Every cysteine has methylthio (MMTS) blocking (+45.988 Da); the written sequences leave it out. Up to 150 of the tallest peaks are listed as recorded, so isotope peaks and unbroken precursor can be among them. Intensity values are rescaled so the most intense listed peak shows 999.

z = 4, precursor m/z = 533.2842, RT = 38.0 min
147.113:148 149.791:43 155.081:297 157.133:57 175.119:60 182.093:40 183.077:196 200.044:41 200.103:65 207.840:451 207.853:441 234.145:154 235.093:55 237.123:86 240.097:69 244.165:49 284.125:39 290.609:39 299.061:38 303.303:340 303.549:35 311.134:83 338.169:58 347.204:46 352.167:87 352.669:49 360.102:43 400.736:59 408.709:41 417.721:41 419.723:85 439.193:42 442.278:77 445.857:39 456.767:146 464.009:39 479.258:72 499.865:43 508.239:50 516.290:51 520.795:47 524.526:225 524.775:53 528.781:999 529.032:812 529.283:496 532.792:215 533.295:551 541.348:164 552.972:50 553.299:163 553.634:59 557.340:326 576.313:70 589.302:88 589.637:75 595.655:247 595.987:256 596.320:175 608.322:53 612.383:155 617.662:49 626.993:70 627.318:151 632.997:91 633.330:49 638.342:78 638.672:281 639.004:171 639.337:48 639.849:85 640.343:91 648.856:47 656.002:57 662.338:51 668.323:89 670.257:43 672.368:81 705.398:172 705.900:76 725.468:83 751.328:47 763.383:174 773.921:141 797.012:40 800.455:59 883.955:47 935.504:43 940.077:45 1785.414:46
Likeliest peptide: QAQQQHLQQQGTRPPGLSK
Assignment confidence: 0.90
Modified residues: none
Chemical formula: C89H148N32O29
Explained intensity: 37%
Cleavages seen: 8 of 18
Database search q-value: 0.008
Source protein: MAX gene-associated protein (Mga, A2AWL7)
Position in protein: 969-987
Species: Mus musculus
Measured neutral mass: 2129.108 Da
Residues whose order the peaks leave open: Q1-A2, G11-L17
Labelled peaks: p-H2O⁴⁺ (528.78) | p-NH3⁴⁺ (529.03) | p-NH3⁴⁺ isotope (529.28) | b2-NH3 (183.08) | y13²⁺ (705.40) | y2 (234.15) | y1 (147.11) | y9²⁺ (456.77) | y14²⁺ (773.92) | y12-NH3²⁺ (640.34) | b17³⁺ (633.00) | b6-H2O²⁺ (352.17) | y12-H2O²⁺ (639.85) | b3-NH3 (311.13) | y13²⁺ isotope (705.90) | y11-NH3²⁺ (576.31) | b2 (200.10) | y14³⁺ (516.29) | b17³⁺ isotope (633.33) | b6-H2O²⁺ isotope (352.67) | y10²⁺ (520.80) | y12²⁺ (648.86) | b4-NH3 (439.19) | b7-H2O²⁺ (408.71) | b2-H2O (182.09)

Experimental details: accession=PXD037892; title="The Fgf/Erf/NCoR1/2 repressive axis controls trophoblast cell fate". Sample organism: Mus musculus. The sample: strain: TSGFP trophoblast stem cell line; material: trophoblast stem cells; genotype: Tbl1x-3xFlag overexpression; treatment: PD0325901; dose: 3 µM; extract: anti-FLAG co-immunoprecipitation of nuclear extract, on-bead digest; method: Q Exactive HF. Digestion was done with trypsin. The spectra were recorded with HCD fragmentation.